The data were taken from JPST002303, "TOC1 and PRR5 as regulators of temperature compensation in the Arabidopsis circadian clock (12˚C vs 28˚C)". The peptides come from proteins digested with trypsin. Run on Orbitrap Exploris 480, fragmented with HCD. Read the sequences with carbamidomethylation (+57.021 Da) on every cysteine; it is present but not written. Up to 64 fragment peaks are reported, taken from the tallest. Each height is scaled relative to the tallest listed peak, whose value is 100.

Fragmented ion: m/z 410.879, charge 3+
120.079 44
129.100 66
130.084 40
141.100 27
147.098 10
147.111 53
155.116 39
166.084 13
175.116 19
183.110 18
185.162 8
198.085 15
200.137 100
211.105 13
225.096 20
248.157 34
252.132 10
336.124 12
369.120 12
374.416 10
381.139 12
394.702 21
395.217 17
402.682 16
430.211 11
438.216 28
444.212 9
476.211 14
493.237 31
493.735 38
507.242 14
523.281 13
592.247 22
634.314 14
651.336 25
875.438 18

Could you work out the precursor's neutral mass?
1229.615 Da = 3 × (m/z − 1.00728).

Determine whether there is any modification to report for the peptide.
None.

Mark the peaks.
147.111 is y1 +K; 248.157 is y2 +T; 523.281 is y4 +QF; 651.336 is y5 +Q; 394.702 is y6(2+) +H; 438.216 is y7(2+) +S; 129.100 is y1-H2O; 130.084 is y1-NH3; 634.314 is y5-NH3; 493.237 is y8-H2O(2+); 493.735 is y8-NH3(2+); 211.105 is b2-NH3; 200.137 is a2; 225.096 is internal-SH; 120.079 is F immonium

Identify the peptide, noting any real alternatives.
NIQSHQQFTK, confident, 99%